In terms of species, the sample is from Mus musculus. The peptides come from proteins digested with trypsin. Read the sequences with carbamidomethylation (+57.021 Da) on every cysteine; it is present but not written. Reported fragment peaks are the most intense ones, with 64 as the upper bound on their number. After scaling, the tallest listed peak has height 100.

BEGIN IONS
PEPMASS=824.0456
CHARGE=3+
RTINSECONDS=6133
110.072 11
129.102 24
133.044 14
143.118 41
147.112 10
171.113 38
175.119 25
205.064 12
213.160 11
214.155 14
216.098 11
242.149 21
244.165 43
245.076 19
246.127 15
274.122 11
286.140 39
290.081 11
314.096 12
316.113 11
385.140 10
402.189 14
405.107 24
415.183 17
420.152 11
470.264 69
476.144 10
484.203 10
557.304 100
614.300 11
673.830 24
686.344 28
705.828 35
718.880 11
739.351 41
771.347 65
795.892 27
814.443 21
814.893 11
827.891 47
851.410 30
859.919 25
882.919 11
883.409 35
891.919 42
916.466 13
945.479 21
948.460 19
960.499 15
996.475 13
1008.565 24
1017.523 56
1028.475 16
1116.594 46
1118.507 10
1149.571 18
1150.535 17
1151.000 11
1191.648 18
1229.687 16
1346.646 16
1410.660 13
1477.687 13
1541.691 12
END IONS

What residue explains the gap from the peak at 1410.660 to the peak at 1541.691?
That is a gap of 131.031, so it matches methionine (M) (residue mass 131.040).

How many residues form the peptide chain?
22 residues in total.

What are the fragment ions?
m/z 175.119: y1+
m/z 557.304: y5+
m/z 686.344: y6+
m/z 814.443: y7+
m/z 945.479: y8+
m/z 1149.571: y10+
m/z 1410.660: y13+
m/z 705.828: y13++
m/z 1541.691: y14+
m/z 771.347: y14++
m/z 827.891: y15++
m/z 891.919: y16++
m/z 948.460: y17++
m/z 1028.475: y18++
m/z 171.113: b2+
m/z 286.140: b3+
m/z 415.183: b4+
m/z 1346.646: y13-CH4SO+
m/z 673.830: y13-CH4SO++
m/z 1477.687: y14-CH4SO+
m/z 739.351: y14-CH4SO++
m/z 795.892: y15-CH4SO++
m/z 859.919: y16-CH4SO++
m/z 882.919: y16-H2O++
m/z 883.409: y16-NH3++
m/z 916.466: y17-CH4SO++
m/z 996.475: y18-CH4SO++
m/z 143.118: a2+
m/z 205.064: int(GM(+15.99))
m/z 214.155: int(IQ-CO)
m/z 242.149: int(IQ)
m/z 245.076: int(DE)
m/z 246.127: int(CI-CO)
m/z 274.122: int(CI)
m/z 290.081: int(EC)
m/z 316.113: int(ADE)
m/z 405.107: int(DEC)
m/z 476.144: int(ADEC)
m/z 133.044: imm(C(cam))

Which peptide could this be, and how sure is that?
1. VADECIQIMGGM(+15.99)GFMKEPGVER (0.99)

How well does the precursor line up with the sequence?
That is an error of -0.4 ppm, since the calculated m/z is 824.0460.

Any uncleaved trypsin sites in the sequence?
1, C-terminal to K16.